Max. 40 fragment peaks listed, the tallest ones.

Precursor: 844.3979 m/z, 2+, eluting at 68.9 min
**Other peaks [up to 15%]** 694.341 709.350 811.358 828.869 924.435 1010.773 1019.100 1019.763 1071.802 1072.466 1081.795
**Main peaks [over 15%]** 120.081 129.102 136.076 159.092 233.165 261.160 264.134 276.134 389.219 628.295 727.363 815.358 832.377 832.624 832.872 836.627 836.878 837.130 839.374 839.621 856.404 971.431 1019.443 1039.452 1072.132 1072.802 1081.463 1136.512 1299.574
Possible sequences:
1) LFQYPDTEGKVEDF (confidence 90%)
Modified residues: none
Share of listed intensity explained: 37%
Backbone bonds with an ion: 6 of 13
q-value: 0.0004
Taxon: Homo sapiens
Residues the ladder does not order: L1-F2, T7-E8, G9-F14
What each peak is:
* 120.081 = F immonium
* 136.076 = Y immonium
* 233.165 = a2
* 261.160 = b2
* 389.219 = b3
* 628.295 = int. PDTEGK
* 694.341 = y6
* 924.435 = y8
* 1039.452 = y9
* 1136.512 = y10
* 1299.574 = y11

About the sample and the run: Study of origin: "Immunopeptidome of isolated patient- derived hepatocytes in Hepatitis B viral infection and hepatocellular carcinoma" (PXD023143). The biological source of the sample is Homo sapiens. Recorded for this sample: extract: HLA-I bound peptides (immunoprecipitation). Enzyme field: none; sample not digested. Fragmentation was carried out by HCD, with Orbitrap Fusion Lumos as the instrument.